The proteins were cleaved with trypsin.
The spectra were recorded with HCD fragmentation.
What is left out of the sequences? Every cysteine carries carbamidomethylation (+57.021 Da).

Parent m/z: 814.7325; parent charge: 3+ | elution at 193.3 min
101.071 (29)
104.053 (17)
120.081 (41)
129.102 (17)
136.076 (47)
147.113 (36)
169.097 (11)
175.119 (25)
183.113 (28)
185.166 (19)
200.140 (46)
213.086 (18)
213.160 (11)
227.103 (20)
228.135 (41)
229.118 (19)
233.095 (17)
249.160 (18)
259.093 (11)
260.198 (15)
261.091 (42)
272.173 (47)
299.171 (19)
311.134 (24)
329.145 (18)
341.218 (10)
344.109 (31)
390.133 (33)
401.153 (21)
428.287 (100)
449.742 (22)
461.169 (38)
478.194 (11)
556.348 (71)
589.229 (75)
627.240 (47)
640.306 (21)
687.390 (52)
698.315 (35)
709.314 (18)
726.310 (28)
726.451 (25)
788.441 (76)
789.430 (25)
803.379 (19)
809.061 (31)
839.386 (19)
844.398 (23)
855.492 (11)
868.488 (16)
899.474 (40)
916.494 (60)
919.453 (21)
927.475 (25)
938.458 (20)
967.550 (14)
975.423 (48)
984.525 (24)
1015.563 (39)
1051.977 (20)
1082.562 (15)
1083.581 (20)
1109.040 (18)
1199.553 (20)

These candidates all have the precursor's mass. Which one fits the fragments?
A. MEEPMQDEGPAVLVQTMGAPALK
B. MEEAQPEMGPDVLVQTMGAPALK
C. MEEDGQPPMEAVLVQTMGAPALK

Select B (MEEAQPEMGPDVLVQTMGAPALK). Tally of matched b and y ions: 10 for A, 13 for B and 10 for C.

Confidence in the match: 99%
Explained peaks: 428.287 is y4 | 788.441 is y8 | 589.229 is b5 | 556.348 is y6 | 916.494 is y9 | 687.390 is y7 | 200.140 is internal-VQ-CO | 261.091 is b2 | 228.135 is internal-VQ | 899.474 is y9-NH3 | 1015.563 is y10 | 461.169 is b4 | 147.113 is y1 | 390.133 is b3 | 809.061 is precursor-NH3+++ | 101.071 is immonium Q | 927.475 is y18++ | 311.134 is internal-EAQ-H2O | 449.742 is y9-H2O++ | 401.153 is internal-MGPD | 227.103 is internal-PE | 185.166 is internal-VL-CO | 329.145 is internal-EAQ | 213.086 is internal-PD | 104.053 is immonium M | 129.102 is y1-H2O | 233.095 is a2 | 1082.562 is y21-H2O++ | 260.198 is y2 | 169.097 is internal-AP | 213.160 is internal-VL | 259.093 is internal-EE | 341.218 is internal-LVQ